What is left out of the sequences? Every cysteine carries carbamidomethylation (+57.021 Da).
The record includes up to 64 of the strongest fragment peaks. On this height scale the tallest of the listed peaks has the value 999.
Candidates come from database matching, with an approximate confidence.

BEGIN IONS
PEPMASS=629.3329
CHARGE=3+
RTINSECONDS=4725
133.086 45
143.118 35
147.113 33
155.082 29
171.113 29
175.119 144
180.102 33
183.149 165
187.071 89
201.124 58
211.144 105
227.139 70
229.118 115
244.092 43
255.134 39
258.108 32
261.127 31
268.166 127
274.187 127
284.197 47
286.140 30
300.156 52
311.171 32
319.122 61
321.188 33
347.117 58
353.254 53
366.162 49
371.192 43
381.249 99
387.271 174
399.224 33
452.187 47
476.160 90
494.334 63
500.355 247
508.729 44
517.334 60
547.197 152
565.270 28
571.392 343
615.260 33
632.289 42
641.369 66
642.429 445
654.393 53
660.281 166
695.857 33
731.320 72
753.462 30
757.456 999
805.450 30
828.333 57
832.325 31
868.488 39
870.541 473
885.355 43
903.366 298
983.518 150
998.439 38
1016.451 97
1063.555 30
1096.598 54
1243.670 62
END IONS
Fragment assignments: y1 (175.12), y2 (274.19), y3 (387.27), y4 (500.36), y5 (571.39), y6 (642.43), y7 (757.46), y8 (870.54), b2 (347.12), b3 (476.16), b4 (547.20), b5 (660.28), b6 (731.32), b8 (903.37), b9 (1016.45), b7-18 (828.33), b8-18 (885.36), b9-18 (998.44), a2 (319.12), a5 (632.29), internal GL-28 (143.12), internal GL (171.11), internal AD (187.07), internal LD-28 (201.12), internal LD (229.12), internal ADG (244.09), internal DAA (258.11), internal GLL (284.20), internal DGL (286.14), internal LAD (300.16), internal ALAD (371.19), internal DGLL (399.22)
Proposed sequence: CWEALADGLLDAALLVR
How sure: firm, 99%
Molecular formula: C84H136N22O25S | Calculated mass: 1884.9768 Da | Precursor mass error: +0.1 ppm | Backbone bonds with an ion: 14 of 16 | Measured neutral mass: 1884.977 Da

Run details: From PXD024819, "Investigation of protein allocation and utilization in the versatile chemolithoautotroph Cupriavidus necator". The sample was prepared from Cupriavidus necator H16. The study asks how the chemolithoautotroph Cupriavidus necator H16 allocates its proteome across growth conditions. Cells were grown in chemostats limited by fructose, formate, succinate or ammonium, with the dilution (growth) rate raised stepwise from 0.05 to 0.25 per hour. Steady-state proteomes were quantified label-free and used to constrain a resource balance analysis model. The sample: strain: H16 (DSM 428); genome: GCA_000009285.2; material: whole cells; setting: chemostat steady state; medium: minimal medium, ammonium limitation (fructose carbon source); dilution rate: 0.25 per hour. For digestion, trypsin was used. The peptide ions were fragmented by HCD; the mass spectrometer was Q Exactive HF.